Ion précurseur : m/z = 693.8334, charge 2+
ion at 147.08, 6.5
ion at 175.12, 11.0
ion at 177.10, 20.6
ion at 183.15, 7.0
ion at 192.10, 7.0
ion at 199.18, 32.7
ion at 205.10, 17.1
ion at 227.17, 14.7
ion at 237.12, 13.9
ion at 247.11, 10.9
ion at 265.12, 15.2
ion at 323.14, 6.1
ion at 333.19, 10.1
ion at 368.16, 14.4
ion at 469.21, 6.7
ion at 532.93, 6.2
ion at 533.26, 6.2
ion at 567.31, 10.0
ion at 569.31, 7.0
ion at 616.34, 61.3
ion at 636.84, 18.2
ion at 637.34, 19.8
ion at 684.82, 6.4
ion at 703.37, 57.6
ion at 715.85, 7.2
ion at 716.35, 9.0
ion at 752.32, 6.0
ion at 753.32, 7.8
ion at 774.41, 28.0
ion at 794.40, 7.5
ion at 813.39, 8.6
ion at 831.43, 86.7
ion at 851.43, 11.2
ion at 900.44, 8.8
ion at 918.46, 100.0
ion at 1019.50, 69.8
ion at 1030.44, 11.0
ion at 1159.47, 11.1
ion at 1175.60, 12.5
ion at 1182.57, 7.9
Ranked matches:
* GFYTSGASPSVSAR [99%]
PTMs: none | Molecular formula: C60H91N17O21 | Precursor mass error: -3.8 ppm | Backbone bonds with an ion: 9 of 13 | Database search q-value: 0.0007 | Species: Rattus norvegicus | Precursor neutral mass: 1385.652 Da | Order not fixed by the main ion series: G1-F2, P9-V11, S12-A13
Annotation:
mz,ion
175.12,y1
333.19,y3
616.34,y6
703.37,y7
774.41,y8
831.43,y9
918.46,y10
1019.50,y11
1182.57,y12
205.10,b2
368.16,b3
469.21,b4
900.44,y10-H2O
753.32,b8-H2O
177.10,a2
684.82,p-H2O++
237.12,internal-YT-CO
247.11,internal-YT-H2O
265.12,internal-YT

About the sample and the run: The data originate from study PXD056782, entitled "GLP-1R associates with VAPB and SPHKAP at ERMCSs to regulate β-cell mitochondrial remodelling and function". The sample was sourced from Rattus norvegicus. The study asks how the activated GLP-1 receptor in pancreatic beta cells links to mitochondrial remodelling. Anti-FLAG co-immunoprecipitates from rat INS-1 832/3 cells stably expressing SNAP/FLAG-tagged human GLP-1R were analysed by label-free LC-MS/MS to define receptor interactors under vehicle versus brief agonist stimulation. The sample was digested using trypsin. MS/MS on Q Exactive, fragmentation by HCD.